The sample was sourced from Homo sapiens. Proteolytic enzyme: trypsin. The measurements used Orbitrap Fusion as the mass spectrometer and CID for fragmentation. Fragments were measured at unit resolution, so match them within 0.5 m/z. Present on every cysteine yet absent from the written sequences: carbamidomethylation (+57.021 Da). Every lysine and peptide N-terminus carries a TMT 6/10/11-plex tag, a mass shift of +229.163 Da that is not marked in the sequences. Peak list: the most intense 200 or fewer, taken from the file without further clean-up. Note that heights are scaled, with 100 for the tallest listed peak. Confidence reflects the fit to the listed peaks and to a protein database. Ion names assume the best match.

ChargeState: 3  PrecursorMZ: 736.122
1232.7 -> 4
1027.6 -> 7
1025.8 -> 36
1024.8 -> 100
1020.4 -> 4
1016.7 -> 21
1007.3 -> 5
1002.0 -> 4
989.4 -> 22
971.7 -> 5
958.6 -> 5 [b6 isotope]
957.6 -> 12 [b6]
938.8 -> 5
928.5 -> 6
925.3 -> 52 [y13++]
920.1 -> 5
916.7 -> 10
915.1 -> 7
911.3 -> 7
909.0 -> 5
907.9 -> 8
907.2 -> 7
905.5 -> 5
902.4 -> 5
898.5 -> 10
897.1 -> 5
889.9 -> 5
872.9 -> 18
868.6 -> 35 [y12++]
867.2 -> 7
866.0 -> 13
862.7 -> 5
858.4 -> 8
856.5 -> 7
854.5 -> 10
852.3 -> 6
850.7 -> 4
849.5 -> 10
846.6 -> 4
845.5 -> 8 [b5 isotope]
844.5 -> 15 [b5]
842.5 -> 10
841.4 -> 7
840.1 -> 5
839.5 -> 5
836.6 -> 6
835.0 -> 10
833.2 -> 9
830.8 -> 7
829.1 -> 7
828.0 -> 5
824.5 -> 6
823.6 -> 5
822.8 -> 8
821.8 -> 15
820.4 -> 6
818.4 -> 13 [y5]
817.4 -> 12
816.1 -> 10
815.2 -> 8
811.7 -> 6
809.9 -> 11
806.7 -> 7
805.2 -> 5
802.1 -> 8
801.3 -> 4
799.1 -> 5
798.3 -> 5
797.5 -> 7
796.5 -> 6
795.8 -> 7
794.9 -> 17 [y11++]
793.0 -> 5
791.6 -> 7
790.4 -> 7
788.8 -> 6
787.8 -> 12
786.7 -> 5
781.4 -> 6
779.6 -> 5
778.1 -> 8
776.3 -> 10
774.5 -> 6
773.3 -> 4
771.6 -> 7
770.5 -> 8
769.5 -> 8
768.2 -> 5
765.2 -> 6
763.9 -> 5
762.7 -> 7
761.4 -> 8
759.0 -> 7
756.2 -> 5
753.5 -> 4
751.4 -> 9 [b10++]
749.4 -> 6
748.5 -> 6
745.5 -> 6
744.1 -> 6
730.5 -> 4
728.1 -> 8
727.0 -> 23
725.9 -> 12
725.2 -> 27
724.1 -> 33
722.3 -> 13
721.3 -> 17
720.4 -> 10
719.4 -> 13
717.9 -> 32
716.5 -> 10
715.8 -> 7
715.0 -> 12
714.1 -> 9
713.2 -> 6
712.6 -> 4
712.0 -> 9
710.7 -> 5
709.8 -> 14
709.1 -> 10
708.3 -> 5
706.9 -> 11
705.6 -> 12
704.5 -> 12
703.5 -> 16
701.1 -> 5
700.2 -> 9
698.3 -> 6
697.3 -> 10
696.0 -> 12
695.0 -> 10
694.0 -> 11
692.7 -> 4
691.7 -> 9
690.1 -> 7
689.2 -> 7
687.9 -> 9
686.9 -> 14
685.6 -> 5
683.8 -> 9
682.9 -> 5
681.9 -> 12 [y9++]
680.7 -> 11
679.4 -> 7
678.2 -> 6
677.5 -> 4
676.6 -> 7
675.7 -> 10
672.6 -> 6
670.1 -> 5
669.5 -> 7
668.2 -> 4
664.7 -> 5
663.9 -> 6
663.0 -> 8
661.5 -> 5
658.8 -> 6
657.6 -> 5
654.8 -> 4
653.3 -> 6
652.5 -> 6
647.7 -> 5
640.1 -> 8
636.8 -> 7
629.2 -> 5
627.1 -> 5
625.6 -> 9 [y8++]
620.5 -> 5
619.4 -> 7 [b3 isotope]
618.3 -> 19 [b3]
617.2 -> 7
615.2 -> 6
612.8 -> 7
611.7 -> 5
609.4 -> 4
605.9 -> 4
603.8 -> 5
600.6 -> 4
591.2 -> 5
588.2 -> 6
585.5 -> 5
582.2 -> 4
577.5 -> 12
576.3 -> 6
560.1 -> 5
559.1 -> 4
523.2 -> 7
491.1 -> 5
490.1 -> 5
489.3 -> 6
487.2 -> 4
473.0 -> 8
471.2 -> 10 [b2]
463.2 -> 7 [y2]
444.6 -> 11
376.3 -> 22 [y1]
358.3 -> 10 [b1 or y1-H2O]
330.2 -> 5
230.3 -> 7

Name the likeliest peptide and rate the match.
QIFILLFQRLQNSK
Confidence in the match: 99%

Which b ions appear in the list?
b2, b3, b5, b6 and b10.

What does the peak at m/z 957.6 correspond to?
That's b6 at m/z 957.6, in other words the first 6 residues (QIFILL), charge 1+.

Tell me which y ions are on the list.
y1, y2, y5, y8, y9, y11, y12 and y13.

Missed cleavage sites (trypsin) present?
The peptide has 1, after R9.